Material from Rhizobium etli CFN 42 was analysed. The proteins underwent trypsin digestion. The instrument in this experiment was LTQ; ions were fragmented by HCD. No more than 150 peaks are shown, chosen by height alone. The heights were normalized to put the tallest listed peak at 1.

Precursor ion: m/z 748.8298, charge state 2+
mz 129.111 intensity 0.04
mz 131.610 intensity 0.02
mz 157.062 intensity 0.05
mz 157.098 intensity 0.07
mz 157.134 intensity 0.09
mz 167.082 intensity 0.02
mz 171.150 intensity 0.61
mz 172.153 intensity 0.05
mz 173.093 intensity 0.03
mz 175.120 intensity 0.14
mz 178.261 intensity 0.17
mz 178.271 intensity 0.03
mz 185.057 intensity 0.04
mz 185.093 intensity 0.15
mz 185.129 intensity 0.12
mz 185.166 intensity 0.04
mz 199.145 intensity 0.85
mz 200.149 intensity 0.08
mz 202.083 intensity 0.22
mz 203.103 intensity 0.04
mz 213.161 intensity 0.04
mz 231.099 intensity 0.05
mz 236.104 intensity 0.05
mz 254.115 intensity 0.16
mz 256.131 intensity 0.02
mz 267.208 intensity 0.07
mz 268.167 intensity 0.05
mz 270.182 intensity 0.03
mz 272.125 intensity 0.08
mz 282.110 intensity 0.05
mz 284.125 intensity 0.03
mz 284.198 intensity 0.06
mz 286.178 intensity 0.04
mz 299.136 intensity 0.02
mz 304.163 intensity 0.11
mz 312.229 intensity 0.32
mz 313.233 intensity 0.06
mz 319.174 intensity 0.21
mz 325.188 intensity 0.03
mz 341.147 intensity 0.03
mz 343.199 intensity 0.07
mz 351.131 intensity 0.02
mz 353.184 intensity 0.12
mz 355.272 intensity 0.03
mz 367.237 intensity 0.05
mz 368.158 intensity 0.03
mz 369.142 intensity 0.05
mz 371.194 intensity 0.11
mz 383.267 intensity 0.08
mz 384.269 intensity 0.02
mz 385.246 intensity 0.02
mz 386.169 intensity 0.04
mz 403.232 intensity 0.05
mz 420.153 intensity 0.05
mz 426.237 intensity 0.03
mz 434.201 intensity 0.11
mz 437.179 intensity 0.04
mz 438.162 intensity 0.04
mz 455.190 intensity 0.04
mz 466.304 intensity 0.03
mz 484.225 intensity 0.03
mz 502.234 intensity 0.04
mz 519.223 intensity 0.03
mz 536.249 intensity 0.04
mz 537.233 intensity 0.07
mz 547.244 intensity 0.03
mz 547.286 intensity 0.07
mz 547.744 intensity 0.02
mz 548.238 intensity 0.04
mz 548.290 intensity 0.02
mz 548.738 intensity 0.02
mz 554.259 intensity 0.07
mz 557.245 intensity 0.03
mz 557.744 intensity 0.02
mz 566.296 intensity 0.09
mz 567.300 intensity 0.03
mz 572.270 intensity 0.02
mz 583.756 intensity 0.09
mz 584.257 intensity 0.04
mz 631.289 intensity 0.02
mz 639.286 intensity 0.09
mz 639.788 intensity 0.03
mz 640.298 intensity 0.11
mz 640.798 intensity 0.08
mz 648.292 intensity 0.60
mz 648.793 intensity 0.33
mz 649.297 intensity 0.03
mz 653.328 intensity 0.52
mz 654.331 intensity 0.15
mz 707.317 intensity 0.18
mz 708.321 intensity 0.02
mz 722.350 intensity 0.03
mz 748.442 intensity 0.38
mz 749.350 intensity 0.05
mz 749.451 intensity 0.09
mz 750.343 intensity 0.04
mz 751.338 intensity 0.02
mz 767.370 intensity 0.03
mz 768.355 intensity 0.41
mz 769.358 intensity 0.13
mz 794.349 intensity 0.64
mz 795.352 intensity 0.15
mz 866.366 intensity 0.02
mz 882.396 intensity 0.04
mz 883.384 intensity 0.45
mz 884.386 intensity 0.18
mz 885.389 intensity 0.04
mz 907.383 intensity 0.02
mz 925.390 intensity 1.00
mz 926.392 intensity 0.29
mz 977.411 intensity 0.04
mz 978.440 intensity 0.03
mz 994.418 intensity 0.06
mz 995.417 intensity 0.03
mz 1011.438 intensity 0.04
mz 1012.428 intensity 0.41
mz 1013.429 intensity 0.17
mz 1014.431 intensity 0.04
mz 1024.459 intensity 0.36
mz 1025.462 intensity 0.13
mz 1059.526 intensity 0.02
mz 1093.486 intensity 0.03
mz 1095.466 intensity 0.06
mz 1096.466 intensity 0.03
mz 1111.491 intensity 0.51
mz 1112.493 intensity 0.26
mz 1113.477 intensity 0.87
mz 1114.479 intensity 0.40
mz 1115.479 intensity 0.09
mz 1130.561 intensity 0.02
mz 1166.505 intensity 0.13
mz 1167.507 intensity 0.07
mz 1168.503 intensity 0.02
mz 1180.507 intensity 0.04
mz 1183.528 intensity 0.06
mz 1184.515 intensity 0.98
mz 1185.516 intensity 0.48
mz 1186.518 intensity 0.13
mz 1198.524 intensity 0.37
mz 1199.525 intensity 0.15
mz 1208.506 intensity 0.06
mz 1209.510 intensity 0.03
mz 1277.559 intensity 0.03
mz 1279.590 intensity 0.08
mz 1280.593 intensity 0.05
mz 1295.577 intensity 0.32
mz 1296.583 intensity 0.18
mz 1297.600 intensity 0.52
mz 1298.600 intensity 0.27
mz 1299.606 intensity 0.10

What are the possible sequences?
SNPSSVMSC(cam)IDSGR (confidence 0.99)

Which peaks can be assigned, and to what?
925.390: y8, 794.349: y7, 648.292: y12²⁺, 1111.491: y10, 1198.524: y11, 1024.459: y9, 648.793: y12²⁺ isotope, 1295.577: y12, 926.392: y8 isotope, 202.083: b2, 319.174: y3, 707.317: y6, 1296.583: y12 isotope, 254.115: int. PSS-H2O, 795.352: y7 isotope, 1199.525: y11 isotope, 175.120: y1, 1025.462: y9 isotope, 371.194: int. PSSV, 434.201: y4, 639.286: y12-H2O²⁺, 272.125: int. PSS, 554.259: b6-H2O, 547.286: y5, 369.142: b4-NH3, 282.110: b3-NH3, 502.234: int. PSSVM, 386.169: b4, 455.190: b5-H2O, 185.057: b2-NH3, 1180.507: y11-H2O, 639.788: y12-H2O²⁺ isotope, 1093.486: y10-H2O, 547.244: y10-H2O²⁺, 368.158: b4-H2O, 649.297: y12²⁺ 2nd isotope, 1277.559: y12-H2O, 708.321: y6 isotope, 299.136: b3, 547.744: y10-H2O²⁺ isotope, 572.270: b6, 907.383: y8-H2O, 548.290: y5 isotope
Probable second peptide in the scan: VVIATEDNSYVER [z=2] - 199.145: b2, 304.163: y2, 312.229: b3, 383.267: b4, 403.232: y3, 566.296: y4, 653.328: y5, 767.370: y6, 882.396: y7, 1011.438: y8, 1112.493: y9, 1183.528: y10